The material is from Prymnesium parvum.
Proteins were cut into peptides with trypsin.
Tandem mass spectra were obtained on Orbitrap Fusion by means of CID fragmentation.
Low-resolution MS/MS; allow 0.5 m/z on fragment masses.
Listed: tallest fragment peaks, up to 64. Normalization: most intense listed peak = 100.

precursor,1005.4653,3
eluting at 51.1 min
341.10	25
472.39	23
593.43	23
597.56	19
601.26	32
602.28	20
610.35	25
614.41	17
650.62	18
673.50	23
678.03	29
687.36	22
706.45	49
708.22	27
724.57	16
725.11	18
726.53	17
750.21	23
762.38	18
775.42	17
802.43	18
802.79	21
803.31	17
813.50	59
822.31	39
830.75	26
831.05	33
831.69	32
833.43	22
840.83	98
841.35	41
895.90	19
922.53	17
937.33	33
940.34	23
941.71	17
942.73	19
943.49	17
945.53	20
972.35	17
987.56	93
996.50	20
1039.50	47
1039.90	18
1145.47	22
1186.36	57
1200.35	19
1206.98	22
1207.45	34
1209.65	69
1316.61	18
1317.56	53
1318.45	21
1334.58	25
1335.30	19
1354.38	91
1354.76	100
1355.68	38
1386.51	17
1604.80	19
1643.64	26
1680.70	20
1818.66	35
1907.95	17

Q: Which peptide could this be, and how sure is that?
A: QKQPDQPDPATQPTQPADEEPDEPTVR (0.99)

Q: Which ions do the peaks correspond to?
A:
m/z 472.39: y4
m/z 601.26: y5
m/z 678.03: y12++
m/z 708.22: b6-NH3
m/z 725.11: b6
m/z 813.50: y7
m/z 822.31: b7
m/z 831.05: b15++
m/z 840.83: y15++
m/z 895.90: y16-H2O++
m/z 937.33: b8
m/z 972.35: b18++
m/z 1039.50: y19++
m/z 1145.47: y21++
m/z 1186.36: y10
m/z 1207.45: b22++
m/z 1209.65: y22++
m/z 1316.61: b12-H2O
m/z 1317.56: b12-NH3
m/z 1318.45: b12-NH3 iso1
m/z 1334.58: b12
m/z 1354.76: y12
m/z 1355.68: y12 iso1
m/z 1680.70: y15

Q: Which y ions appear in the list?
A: y4, y5, y7, y10, y12, y15, y19, y21 and y22.

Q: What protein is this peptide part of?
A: Uncharacterized protein (AB1Y20_015611, A0AB34JYD0), residues 376 to 402.

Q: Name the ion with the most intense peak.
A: The peak at m/z 1354.76 is assigned to y12, which represents the last 12 residues (PADEEPDEPTVR), charge 1+.

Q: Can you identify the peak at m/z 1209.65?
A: At m/z 1209.65: y22++, corresponding to the last 22 residues (QPDPATQPTQPADEEPDEPTVR), charge 2+.